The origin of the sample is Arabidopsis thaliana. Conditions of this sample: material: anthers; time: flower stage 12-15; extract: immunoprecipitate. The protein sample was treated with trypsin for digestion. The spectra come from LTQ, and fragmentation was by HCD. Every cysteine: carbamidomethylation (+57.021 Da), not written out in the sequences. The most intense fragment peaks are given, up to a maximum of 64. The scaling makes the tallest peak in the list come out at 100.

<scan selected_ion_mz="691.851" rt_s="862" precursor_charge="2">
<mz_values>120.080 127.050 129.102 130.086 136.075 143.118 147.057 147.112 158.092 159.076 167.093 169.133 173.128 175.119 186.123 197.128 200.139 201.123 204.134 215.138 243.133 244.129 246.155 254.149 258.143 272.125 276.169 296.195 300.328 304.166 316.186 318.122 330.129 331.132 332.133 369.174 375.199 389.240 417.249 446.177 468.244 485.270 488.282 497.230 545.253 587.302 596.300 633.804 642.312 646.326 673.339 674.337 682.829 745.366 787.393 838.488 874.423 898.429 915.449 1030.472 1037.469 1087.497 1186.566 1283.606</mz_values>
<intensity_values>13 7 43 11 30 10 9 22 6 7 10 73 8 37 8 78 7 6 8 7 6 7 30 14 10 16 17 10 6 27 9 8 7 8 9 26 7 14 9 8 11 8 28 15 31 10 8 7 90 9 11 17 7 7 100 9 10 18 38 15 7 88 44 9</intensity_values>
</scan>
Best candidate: VPVGDQPSDIEAR
Chance of being right: 99%
Chemical formula: C58H95N17O22; Matched intensity: 63%; Bond coverage: 10 of 12; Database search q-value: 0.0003; Precursor neutral mass: 1381.687 Da
What each peak is: 175.12 (y1), 246.16 (y2), 375.20 (y3), 488.28 (y4), 787.39 (y7), 915.45 (y8), 1030.47 (y9), 1087.50 (y10), 1186.57 (y11), 1283.61 (y12), 642.31 (y12(2+)), 197.13 (b2), 296.20 (b3), 468.24 (b5), 596.30 (b6), 158.09 (y1-NH3), 898.43 (y8-NH3), 633.80 (y12-NH3(2+)), 169.13 (a2), 215.14 (IE-CO internal), 243.13 (IE internal), 254.15 (PVG internal), 272.13 (VGD internal), 369.17 (PVGD internal), 497.23 (PVGDQ internal)